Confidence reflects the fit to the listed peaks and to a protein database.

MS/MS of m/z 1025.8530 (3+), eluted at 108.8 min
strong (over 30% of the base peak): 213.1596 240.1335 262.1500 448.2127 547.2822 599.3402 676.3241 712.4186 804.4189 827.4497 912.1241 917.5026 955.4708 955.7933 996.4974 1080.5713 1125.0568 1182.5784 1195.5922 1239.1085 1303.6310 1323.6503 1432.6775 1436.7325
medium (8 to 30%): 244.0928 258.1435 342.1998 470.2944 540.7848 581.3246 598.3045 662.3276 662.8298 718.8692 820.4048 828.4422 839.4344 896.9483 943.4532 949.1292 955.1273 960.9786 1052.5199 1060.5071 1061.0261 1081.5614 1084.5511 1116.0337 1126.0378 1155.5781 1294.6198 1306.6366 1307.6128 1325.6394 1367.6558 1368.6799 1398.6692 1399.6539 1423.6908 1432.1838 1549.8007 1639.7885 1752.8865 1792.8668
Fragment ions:
m/z 213.1596: b2
m/z 240.1335: internal-EK-18
m/z 244.0928: internal-QD
m/z 258.1435: internal-EK
m/z 262.1500: y2
m/z 342.1998: b3
m/z 448.2127: y4
m/z 470.2944: b4
m/z 540.7848: y9^2
m/z 547.2822: y5
m/z 581.3246: b5-18
m/z 598.3045: y10^2
m/z 599.3402: b5
m/z 662.3276: y11^2
m/z 662.8298: y11^2+i
m/z 676.3241: y6
m/z 712.4186: b6
m/z 718.8692: y12^2
m/z 804.4189: y7
m/z 820.4048: b14^2
m/z 827.4497: b7
m/z 839.4344: y14^2
m/z 896.9483: y15^2
m/z 912.1241: y23^3
m/z 917.5026: y8
m/z 955.1273: y24^3
m/z 960.9786: y16^2
m/z 996.4974: y17^2
m/z 1080.5713: y9
m/z 1084.5511: b9
m/z 1116.0337: y19-18^2
m/z 1125.0568: y19^2
m/z 1155.5781: b10
m/z 1182.5784: y20^2
m/z 1195.5922: y10
m/z 1239.1085: y21^2
m/z 1294.6198: y22-18^2
m/z 1303.6310: y22^2
m/z 1306.6366: y11-17
m/z 1323.6503: y11
m/z 1367.6558: y23^2
m/z 1398.6692: b12
m/z 1423.6908: y24-17^2
m/z 1432.1838: y24^2
m/z 1432.6775: y24^2+i
m/z 1436.7325: y12
m/z 1549.8007: y13
m/z 1639.7885: b14
m/z 1752.8865: b15
Putative peptide: VIEKELDEQAQDQLIQDYLKEVGESR
Match confidence: firm, 99%
Alternative assignments: none
Mods: none; Formula: C132H215N35O49; Monoisotopic mass: 3074.5408 Da; Precursor error: -1.2 ppm; Share of listed intensity explained: 84%; Cleavages seen: 21 of 25; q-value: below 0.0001; Source protein: ATP synthase subunit b (atpF, A0ABN3ZDJ2); Protein positions: 147-172; Neutral mass: 3074.537 Da; Order not shown by the fragments: V1-I2, E8-Q9, G23-E24, S25-R26

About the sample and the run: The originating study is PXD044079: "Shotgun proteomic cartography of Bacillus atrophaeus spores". This sample is of Bacillus atrophaeus ATCC 9372 origin. Sample details: strain: ATCC 9372; material: spores; extract: SDS-PAGE single band, trypsin digest. Digestion enzyme: trypsin. MS/MS acquired on Q Exactive HF.